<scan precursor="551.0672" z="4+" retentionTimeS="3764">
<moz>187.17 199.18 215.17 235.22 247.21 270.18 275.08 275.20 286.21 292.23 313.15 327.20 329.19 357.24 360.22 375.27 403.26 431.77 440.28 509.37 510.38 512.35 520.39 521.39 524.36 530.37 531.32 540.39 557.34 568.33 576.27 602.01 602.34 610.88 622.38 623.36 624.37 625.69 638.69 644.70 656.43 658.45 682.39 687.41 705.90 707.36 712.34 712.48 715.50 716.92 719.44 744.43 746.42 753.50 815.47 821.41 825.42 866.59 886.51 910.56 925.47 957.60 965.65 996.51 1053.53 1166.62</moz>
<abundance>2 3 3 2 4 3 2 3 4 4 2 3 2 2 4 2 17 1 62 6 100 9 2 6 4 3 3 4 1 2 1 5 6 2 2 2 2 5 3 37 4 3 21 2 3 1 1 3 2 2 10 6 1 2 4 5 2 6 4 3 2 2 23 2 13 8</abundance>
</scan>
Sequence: (carb)-IIGATNRPDIIDPAILRPGR
Certainty: 90%
Elemental formula: C96H165N31O28
Calculated mass: 2200.2440 Da
Measured neutral mass: 2200.240 Da
Order taken from the database: N6-R7, P8-D9, I10-D12, P13-R17, P18-R20
Peak identities: 270.18 is b2 | 327.20 is b3 | 329.19 is y3 | 431.77 is y8-NH3^2 | 440.28 is y8^2 | 568.33 is y15^3 | 602.01 is y16^3 | 602.34 is y16^3 M+1 | 610.88 is y11^2 | 625.69 is y17^3 | 644.70 is y18^3 | 682.39 is y19^3 | 716.92 is y13^2

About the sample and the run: Sample origin: Homo sapiens. Sample details: strain: BT-474; material: cultured breast cancer cells; extract: full proteome, hydrophilic strong anion exchange fractionation; fraction: 1. The fragmentation method was HCD.